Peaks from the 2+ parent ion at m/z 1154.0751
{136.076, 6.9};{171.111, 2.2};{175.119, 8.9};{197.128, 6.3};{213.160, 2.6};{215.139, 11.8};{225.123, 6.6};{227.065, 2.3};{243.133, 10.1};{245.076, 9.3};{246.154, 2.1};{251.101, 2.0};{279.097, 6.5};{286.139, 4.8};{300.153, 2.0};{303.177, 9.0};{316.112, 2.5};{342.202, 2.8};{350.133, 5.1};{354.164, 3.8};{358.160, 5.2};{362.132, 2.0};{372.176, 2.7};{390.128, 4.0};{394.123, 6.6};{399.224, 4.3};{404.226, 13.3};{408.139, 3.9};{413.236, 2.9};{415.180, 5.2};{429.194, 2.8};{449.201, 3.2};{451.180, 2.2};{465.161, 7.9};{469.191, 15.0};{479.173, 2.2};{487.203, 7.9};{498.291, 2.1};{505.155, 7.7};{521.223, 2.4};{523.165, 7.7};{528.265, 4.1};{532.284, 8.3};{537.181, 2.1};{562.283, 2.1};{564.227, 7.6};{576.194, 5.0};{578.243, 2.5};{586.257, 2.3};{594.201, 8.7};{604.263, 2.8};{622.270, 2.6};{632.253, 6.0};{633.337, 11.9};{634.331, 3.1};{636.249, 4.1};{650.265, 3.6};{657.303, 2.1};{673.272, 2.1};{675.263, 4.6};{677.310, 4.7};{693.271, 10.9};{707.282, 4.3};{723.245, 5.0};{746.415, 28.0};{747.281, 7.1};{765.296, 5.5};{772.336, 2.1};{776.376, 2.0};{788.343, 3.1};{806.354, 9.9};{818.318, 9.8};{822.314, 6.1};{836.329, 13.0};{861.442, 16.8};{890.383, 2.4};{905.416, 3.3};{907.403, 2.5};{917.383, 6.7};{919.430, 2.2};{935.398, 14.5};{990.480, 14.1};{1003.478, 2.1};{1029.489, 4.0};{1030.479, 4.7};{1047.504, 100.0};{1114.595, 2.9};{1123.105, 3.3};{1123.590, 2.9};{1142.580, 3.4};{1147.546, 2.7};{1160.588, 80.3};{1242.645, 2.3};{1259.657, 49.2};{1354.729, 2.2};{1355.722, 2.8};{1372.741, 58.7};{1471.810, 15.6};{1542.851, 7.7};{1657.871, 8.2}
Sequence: EIEDYDAVLVLGEDLTQTGAR
Reliability: 99%
Explained intensity: 80%
Cleavages seen: 18 of 20
Precursor neutral mass: 2306.136 Da
Residues the ladder does not order: E1-I2, L15-T16
Interpreted peaks: Y immonium at 136.076, AV internal at 171.111, y1 at 175.119, VL internal at 213.160, a2 at 215.139, b2-H2O at 225.123, ED-H2O internal at 227.065, b2 at 243.133, ED internal at 245.076, y2 at 246.154, DY-CO internal at 251.101, DY internal at 279.097, DAV internal at 286.139, LGE internal at 300.153, y3 at 303.177, YDA internal at 350.133, b3-H2O at 354.164, IED internal at 358.160, b3 at 372.176, EDY-H2O internal at 390.128, DYD internal at 394.123, DAVL internal at 399.224, y4 at 404.226, EDY internal at 408.139, LGED internal at 415.180, YDAV internal at 449.201, DYDA internal at 465.161, b4-H2O at 469.191, b4 at 487.203, IEDY internal at 521.223, EDYD internal at 523.165, y5 at 532.284, a5 at 622.270, b5-H2O at 632.253, b5 at 650.265, y7 at 746.415, b6-H2O at 747.281, b6 at 765.296, b7-H2O at 818.318, b7 at 836.329, y8 at 861.442, a8 at 907.403, b8-H2O at 917.383, b8 at 935.398, y9 at 990.480, y10-H2O at 1029.489, b9-H2O at 1030.479, y10 at 1047.504, y11-H2O at 1142.580, b10 at 1147.546, y11 at 1160.588, y12 at 1259.657, y13-H2O at 1354.729, y13-NH3 at 1355.722, y13 at 1372.741, y14 at 1471.810, y15 at 1542.851, y16 at 1657.871

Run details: Digestion: trypsin. How were the spectra acquired? On Q Exactive, using HCD.